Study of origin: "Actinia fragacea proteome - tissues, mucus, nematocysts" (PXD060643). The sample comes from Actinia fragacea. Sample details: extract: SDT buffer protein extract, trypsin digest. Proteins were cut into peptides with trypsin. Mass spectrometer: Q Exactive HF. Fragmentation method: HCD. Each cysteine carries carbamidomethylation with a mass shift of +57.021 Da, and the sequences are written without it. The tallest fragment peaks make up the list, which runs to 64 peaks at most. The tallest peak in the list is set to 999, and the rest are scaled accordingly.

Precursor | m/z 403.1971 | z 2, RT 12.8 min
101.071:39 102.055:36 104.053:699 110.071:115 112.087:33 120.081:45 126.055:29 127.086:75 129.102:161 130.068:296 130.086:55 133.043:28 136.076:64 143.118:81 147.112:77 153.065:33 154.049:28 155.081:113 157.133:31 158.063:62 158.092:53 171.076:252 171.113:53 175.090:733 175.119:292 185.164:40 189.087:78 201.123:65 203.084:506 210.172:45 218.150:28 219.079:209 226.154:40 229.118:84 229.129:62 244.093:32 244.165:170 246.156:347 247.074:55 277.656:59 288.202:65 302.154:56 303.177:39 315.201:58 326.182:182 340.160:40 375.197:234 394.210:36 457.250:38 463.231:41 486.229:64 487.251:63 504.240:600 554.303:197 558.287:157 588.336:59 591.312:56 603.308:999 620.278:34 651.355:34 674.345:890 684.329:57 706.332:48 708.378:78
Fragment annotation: imm(E) 102.055; imm(M) 104.053; imm(R-17) 112.087; AV-28 internal 143.118; y1-17 158.092; AV internal 171.113; a2 175.090; y1 175.119; VE-28 internal 201.123; b2 203.084; VE internal 229.118; y2-17 229.129; y2 246.156; b3 302.154; y3 375.197; y4-18 486.229; y4 504.240; y5 603.308; y6 674.345
Best candidate: MAVEEAR
Certainty: 99%
Alternative assignments: nothing close
Formula: C32H56N10O12S
Calculated mass: 804.3800 Da
Error: -0.4 ppm
Bonds covered: 6 of 6
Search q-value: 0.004
Protein: Reticulocalbin-3 (LOC116294961, A0A6P8HQ76)
Location: 261-267
Measured neutral mass: 804.380 Da